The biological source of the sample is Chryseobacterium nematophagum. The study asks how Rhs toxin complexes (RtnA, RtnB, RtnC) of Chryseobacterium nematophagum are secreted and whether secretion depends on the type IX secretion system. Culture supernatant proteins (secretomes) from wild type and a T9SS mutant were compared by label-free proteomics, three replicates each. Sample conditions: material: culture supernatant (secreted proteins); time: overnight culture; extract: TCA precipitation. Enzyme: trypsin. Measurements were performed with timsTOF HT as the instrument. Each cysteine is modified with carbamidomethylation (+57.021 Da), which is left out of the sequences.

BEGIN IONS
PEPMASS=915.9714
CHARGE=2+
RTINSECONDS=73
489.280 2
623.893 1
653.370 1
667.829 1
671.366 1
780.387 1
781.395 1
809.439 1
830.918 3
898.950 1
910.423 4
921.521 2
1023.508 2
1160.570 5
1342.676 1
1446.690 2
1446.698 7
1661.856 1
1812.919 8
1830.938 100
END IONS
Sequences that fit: {"GITINTAHIEYETVNR": 0.99}
Modified residues: none
Intensity explained: 89%
Protein match: Elongation factor Tu (tuf, A0A3M7TJ53)
Position in protein: 60-75
Residues the ladder does not order: G1-I2, N5-A7, Y11-E12, T13-R16
Ions assigned: y4 = 489.280; y6 +YE = 781.395; y7 +E = 910.423; y8 +I = 1023.508; y9 +H = 1160.570; y12 +NTA = 1446.698; y13++ +I = 780.387; y14++ +T = 830.918; b7 = 671.366; b9 +HI = 921.521; b12 +EYE = 1342.676; b7-H2O = 653.370; precursor = 1830.938